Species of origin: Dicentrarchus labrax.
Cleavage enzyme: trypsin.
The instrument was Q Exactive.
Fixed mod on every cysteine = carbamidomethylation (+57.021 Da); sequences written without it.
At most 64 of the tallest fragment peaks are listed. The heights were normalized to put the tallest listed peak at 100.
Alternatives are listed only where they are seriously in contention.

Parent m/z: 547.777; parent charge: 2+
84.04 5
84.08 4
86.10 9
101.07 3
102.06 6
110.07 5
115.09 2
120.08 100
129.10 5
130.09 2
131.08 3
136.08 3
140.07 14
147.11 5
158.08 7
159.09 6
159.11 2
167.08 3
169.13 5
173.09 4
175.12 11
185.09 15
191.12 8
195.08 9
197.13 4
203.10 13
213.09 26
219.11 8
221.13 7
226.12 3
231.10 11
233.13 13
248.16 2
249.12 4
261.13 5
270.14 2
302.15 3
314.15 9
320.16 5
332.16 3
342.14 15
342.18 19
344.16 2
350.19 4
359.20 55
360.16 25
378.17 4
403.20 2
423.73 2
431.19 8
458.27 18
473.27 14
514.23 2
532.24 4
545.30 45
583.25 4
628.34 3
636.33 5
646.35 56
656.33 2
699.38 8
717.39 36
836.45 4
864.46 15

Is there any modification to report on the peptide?
The answer is no.

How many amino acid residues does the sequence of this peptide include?
10 residues in total.

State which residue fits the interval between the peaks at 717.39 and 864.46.
The separation is 147.07, consistent with phenylalanine (F) at residue mass 147.07.

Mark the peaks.
immonium E-H2O (84.04), a1 (102.06), immonium F (120.08), internal PS-H2O (167.08), internal VP-CO (169.13), internal AT (173.09), y1 (175.12), internal PS (185.09), internal FA-CO (191.12), internal VP (197.13), a2 (203.10), b2-H2O (213.09), internal FA (219.11), internal TF-CO (221.13), b2 (231.10), internal TF (249.12), internal TFA-H2O (302.15), internal TFA (320.16), y3-NH3 (342.18), y7-H2O^2 (350.19), y3 (359.20), b3-H2O (360.16), b3 (378.17), y8-H2O^2 (423.73), b4-H2O (431.19), y4 (458.27), b5-H2O (532.24), y5 (545.30), y6-H2O (628.34), y6 (646.35), y7-H2O (699.38), y7 (717.39), y8 (864.46)

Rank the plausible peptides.
ETFATSVPSR (confidence 99%)